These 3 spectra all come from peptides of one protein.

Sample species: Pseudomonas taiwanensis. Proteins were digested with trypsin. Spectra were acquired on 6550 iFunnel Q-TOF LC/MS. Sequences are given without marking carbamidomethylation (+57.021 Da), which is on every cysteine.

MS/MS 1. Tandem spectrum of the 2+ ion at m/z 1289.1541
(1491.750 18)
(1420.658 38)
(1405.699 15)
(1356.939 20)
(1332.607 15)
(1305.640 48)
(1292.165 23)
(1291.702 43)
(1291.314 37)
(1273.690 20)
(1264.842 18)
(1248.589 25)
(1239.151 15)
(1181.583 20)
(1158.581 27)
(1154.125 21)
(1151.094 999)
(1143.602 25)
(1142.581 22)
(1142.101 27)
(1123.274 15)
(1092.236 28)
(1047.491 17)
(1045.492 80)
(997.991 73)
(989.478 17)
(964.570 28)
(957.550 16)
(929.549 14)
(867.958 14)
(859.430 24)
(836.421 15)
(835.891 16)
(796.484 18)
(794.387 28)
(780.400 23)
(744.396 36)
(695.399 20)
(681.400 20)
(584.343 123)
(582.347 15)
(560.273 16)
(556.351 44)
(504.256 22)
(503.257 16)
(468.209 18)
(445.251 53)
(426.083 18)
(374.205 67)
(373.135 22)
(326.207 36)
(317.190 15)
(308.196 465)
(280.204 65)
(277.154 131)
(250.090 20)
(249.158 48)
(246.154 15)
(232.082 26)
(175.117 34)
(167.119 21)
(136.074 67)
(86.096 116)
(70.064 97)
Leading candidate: YLPPIPLYESVFIADDALDQAAR (99%)
Ion assignments:
70.06,P immonium
86.10,L/I immonium
136.07,Y immonium
175.12,y1
246.15,y2
249.16,a2
277.15,b2
308.20,LPP internal
317.19,y3
373.14,ADDA internal
374.21,b3
445.25,y4
556.35,a5
560.27,y5
584.34,b5
681.40,b6
744.40,y7
859.43,y8
929.55,a8
957.55,b8
1045.49,y10
1142.10,y21-H2O++
1142.58,y21-NH3++
1151.09,y21++
1158.58,y11
1305.64,y12
1491.75,y14

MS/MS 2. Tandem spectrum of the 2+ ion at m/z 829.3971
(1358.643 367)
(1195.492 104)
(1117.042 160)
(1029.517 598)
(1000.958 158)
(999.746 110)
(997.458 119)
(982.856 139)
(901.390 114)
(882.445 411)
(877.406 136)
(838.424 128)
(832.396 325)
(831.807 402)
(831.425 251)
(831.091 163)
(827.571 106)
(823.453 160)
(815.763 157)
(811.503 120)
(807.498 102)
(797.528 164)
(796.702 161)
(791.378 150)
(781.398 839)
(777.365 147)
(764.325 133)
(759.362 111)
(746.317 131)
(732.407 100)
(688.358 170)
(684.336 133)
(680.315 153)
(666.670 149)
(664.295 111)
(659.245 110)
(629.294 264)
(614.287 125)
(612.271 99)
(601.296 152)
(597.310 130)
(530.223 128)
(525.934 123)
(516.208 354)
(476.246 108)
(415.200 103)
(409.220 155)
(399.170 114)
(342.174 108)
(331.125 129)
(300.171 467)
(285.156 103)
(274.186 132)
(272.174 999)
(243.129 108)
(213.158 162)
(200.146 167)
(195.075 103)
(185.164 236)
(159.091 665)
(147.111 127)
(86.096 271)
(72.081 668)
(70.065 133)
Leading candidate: WIDDVFTPGFAYAR (99%)
Ion assignments:
70.07,P immonium
72.08,V immonium
86.10,L/I immonium
159.09,W immonium
272.17,a2
300.17,b2
409.22,y3
415.20,b3
530.22,b4
601.30,a5
629.29,b5
781.40,y7
877.41,b7
882.45,y8
1029.52,y9
1358.64,y12

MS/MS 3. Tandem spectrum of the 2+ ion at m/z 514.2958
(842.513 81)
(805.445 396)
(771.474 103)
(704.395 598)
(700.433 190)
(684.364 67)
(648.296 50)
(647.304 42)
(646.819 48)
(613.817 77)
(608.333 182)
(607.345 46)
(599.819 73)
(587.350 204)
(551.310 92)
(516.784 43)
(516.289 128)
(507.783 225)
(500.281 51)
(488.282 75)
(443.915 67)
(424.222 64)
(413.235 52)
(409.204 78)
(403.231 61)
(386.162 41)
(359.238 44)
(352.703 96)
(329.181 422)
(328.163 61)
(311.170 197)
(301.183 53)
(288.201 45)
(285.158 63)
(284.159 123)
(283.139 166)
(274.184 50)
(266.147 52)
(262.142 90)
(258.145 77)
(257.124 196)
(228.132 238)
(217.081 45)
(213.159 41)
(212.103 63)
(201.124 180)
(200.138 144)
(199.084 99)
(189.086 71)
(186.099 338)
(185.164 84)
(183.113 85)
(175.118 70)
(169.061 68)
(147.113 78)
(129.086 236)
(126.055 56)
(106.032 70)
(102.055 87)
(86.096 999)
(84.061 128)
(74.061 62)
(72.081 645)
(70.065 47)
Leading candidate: ANAAIVEALR (99%)
Ion assignments:
72.08,V immonium
86.10,L/I immonium
102.06,E immonium
169.06,b2-NH3
175.12,y1
257.12,b3
288.20,y2
328.16,b4
359.24,y3
424.22,b5-NH3
488.28,y4
587.35,y5
700.43,y6
771.47,y7
842.51,y8

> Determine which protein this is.
NAD(P)H-dependent oxidoreductase (HU747_04155, A0ABR6V2Z2).

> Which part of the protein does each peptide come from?
ANAAIVEALR (18-27), WIDDVFTPGFAYAR (78-91), YLPPIPLYESVFIADDALDQAAR (142-164).

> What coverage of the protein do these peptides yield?
Of the 198 residues in the protein, the peptides cover 47, or 24%.